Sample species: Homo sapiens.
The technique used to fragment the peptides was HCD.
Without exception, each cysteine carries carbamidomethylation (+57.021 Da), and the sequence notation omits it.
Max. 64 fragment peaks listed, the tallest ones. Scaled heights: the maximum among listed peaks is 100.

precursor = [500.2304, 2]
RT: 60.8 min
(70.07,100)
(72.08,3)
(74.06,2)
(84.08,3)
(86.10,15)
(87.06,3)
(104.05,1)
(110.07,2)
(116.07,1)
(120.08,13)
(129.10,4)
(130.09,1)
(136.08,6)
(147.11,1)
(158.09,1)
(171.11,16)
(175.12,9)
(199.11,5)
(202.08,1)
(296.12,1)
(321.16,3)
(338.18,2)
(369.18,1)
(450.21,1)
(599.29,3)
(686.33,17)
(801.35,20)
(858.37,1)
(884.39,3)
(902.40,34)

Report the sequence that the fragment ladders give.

Precursor record: m/z 500.2304 | charge 2+ | neutral mass 998.446 Da.

We read the y series from the C-terminus, starting from water plus a proton (19.018):
y1 175.12: +156.10 = R
y2 338.18: +163.06 = Y
y4 599.29: +261.11 = a gap consistent with F + N
y5 686.33: +87.04 = S
y6 801.35: +115.02 = D
y7 902.40: +101.05 = T
Subtract the last y ion from the whole peptide (MH+): 97.05 = P

These singly charged ions give only part of the sequence: PTDS{261.11}YR.

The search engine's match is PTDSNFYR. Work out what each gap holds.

261.11 Da is NF, whose residues add up to 261.111.
Whole peptide: calculated 998.446 Da, measured 998.446.

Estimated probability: 0.99
Peaks accounted for: 70.07 [P immonium], 902.40 [y7], 801.35 [y6], 686.33 [y5], 171.11 [a2], 120.08 [F immonium], 175.12 [y1], 136.08 [Y immonium], 199.11 [b2], 884.39 [y7-H2O], 599.29 [y4], 87.06 [N immonium], 321.16 [y2-NH3], 74.06 [T immonium], 338.18 [y2], 158.09 [y1-NH3], 296.12 [b3-H2O], 202.08 [int. SN]